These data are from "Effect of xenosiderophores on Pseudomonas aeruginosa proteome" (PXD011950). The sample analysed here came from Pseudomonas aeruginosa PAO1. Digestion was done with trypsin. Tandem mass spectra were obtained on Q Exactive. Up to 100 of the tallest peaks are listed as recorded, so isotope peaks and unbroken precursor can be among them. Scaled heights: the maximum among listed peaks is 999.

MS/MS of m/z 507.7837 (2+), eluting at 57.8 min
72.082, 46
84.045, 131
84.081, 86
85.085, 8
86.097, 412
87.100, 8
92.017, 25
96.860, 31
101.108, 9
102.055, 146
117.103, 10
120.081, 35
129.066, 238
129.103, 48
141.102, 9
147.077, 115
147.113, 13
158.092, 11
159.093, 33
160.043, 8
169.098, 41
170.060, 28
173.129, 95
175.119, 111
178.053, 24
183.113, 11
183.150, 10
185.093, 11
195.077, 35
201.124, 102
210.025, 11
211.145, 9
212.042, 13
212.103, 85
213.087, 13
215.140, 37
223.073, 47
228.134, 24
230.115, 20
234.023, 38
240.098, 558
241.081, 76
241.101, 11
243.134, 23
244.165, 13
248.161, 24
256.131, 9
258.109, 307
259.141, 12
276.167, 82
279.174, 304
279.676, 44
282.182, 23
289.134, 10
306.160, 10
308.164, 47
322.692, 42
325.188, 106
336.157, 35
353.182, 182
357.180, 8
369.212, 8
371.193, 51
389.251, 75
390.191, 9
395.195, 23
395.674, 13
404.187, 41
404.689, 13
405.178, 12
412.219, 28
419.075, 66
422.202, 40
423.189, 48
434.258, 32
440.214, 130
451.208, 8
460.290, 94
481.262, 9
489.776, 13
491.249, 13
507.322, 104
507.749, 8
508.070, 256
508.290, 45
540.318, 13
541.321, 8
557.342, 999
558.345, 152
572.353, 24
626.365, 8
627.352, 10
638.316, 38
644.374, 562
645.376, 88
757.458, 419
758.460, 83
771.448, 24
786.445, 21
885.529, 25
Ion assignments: [(175.119, "y1 +R"), (276.167, "y2 +T"), (389.251, "y3 +L"), (460.290, "y4 +A"), (557.342, "y5 +P"), (279.174, "y5++"), (644.374, "y6 +S"), (322.692, "y6++"), (757.458, "y7 +L"), (258.109, "b2 +EQ"), (371.193, "b3 +L"), (158.092, "y1-NH3"), (259.141, "y2-NH3"), (540.318, "y5-NH3"), (626.365, "y6-H2O"), (627.352, "y6-NH3"), (434.258, "y8-H2O++"), (240.098, "b2-H2O"), (241.081, "b2-NH3"), (353.182, "b3-H2O"), (440.214, "b4-H2O"), (102.055, "a1"), (230.115, "a2"), (141.102, "int PA-CO"), (169.098, "int PA"), (173.129, "int LS-CO"), (183.113, "int LS-H2O"), (185.093, "int SP"), (201.124, "int LS"), (215.140, "int LT"), (256.131, "int SPA"), (282.182, "int PAL"), (369.212, "int LSPA"), (84.045, "imm. E-H2O"), (86.097, "imm. L/I"), (87.100, "imm. L/I 13C"), (241.101, "b2-H2O 13C"), (279.676, "y5++ 13C"), (541.321, "y5-NH3 13C"), (558.345, "y5 13C"), (645.376, "y6 13C"), (758.460, "y7 13C")]
Proposed peptide: EQLSPALTR
ID confidence: 99%
Share of listed intensity explained: 72%
Species: Pseudomonas aeruginosa